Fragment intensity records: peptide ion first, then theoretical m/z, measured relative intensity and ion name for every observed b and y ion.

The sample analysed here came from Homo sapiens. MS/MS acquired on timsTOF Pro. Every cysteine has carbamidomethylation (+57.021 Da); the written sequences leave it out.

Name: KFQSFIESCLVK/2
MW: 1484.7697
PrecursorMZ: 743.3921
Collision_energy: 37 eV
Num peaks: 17
246.181 32 y(2)
276.171 75 b(2)
359.265 84 y(3)
404.229 70 b(3)
491.261 79 b(4)
519.296 46 y(4)
606.328 58 y(5)
638.330 44 b(5)
735.371 100 y(6)
751.414 43 b(6)
848.455 43 y(7)
880.456 30 b(7)
995.523 18 y(8)
1082.555 42 y(9)
1127.519 18 b(9)
1210.614 44 y(10)
1357.682 39 y(11)

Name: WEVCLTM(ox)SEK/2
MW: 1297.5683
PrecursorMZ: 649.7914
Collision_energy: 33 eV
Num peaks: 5
316.129 95 b(2)
611.271 47 y(5)
884.385 100 y(7)
983.454 73 y(8)
1112.496 73 y(9)

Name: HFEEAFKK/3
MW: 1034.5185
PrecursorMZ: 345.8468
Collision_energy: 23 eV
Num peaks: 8
275.208 85 y(2)
285.135 41 b(2)
414.177 100 b(3)
422.276 76 y(3)
493.313 66 y(4)
543.220 21 b(4)
622.356 65 y(5)
751.398 11 y(6)

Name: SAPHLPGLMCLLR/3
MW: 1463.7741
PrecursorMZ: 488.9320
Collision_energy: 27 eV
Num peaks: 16
288.203 24 y(2)
393.188 28 b(4)
401.287 38 y(3)
480.262 35 y(8) 2+
506.272 32 b(5)
561.318 100 y(4)
589.296 4 b(11) 2+
653.860 16 y(11) 2+
660.346 15 b(7)
692.358 85 y(5)
773.430 10 b(8)
805.442 10 y(6)
862.464 23 y(7)
904.471 10 b(9)
959.516 38 y(8)
1072.601 10 y(9)

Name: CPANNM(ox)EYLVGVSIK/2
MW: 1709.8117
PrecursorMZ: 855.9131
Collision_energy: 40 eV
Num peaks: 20
258.091 46 b(2)
260.197 8 y(2)
329.128 25 b(3)
347.229 100 y(3)
443.171 41 b(4)
446.297 29 y(4)
503.319 61 y(5)
557.214 17 b(5)
602.387 42 y(6)
704.249 24 b(6)
715.471 39 y(7)
833.292 69 b(7)
878.535 28 y(8)
996.355 15 b(8)
1007.577 29 y(9)
1109.439 10 b(9)
1208.507 14 b(10)
1268.656 42 y(11)
1382.698 27 y(12)
1453.736 27 y(13)

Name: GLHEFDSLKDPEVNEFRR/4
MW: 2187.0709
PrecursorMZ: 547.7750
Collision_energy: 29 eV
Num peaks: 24
308.172 18 b(3)
331.220 25 y(2)
410.725 13 y(6) 2+
437.214 7 b(4)
475.246 15 y(7) 2+
478.288 7 y(3)
523.773 100 y(8) 2+
571.777 16 b(10) 2+
581.286 11 y(9) 2+
584.283 2 b(5)
607.331 6 y(4)
620.304 2 b(11) 2+
645.333 16 y(10) 2+
699.310 7 b(6)
745.392 7 y(12) 2+
786.342 14 b(7)
791.381 2 b(14) 2+
802.905 5 y(13) 2+
820.442 9 y(6)
876.439 9 y(14) 2+
899.426 2 b(8)
949.485 9 y(7)
1046.538 10 y(8)
1161.565 2 y(9)

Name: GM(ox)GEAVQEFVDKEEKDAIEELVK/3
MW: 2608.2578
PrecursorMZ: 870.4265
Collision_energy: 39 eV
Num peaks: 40
205.064 66 b(2)
246.181 100 y(2)
262.086 57 b(3)
359.265 71 y(3)
391.128 37 b(4)
462.165 96 b(5)
488.308 40 y(4)
522.800 88 y(9) 2+
561.234 47 b(6)
587.322 37 y(10) 2+
617.350 48 y(5)
651.843 39 y(11) 2+
654.300 8 b(12) 2+
689.292 50 b(7)
715.891 53 y(12) 2+
718.822 63 b(13) 2+
730.435 31 y(6)
773.404 54 y(13) 2+
801.472 61 y(7)
818.335 40 b(8)
822.938 50 y(14) 2+
847.391 94 b(15) 2+
896.472 71 y(15) 2+
916.499 59 y(8)
940.423 51 b(17) 2+
960.994 43 y(16) 2+
965.403 37 b(9)
1025.023 44 y(17) 2+
1044.594 8 y(9)
1061.486 69 b(19) 2+
1074.557 48 y(18) 2+
1110.076 47 y(19) 2+
1126.007 20 b(20) 2+
1173.636 17 y(10)
1174.597 44 y(20) 2+
1179.499 8 b(11)
1182.549 21 b(21) 2+
1203.108 35 y(21) 2+
1232.083 21 b(22) 2+
1545.801 37 y(13)

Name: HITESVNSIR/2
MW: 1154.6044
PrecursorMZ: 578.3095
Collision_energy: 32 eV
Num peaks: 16
251.150 37 b(2)
288.203 5 y(2)
352.198 6 b(3)
375.235 4 y(3)
481.241 6 b(4)
489.278 6 y(4)
568.273 7 b(5)
588.346 11 y(5)
667.341 1 b(6)
675.378 23 y(6)
781.384 2 b(7)
804.421 23 y(7)
868.416 6 b(8)
905.469 100 y(8)
981.500 4 b(9)
1018.553 21 y(9)

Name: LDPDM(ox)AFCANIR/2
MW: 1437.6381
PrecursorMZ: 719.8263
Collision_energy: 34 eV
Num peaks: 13
288.203 15 y(2)
402.246 35 y(3)
441.198 34 b(4)
473.283 12 y(4)
588.233 59 b(5)
633.314 52 y(5)
659.271 100 b(6)
780.382 67 y(6)
806.339 86 b(7)
851.419 92 y(7)
998.455 57 y(8)
1113.482 70 y(9)
1210.534 12 y(10)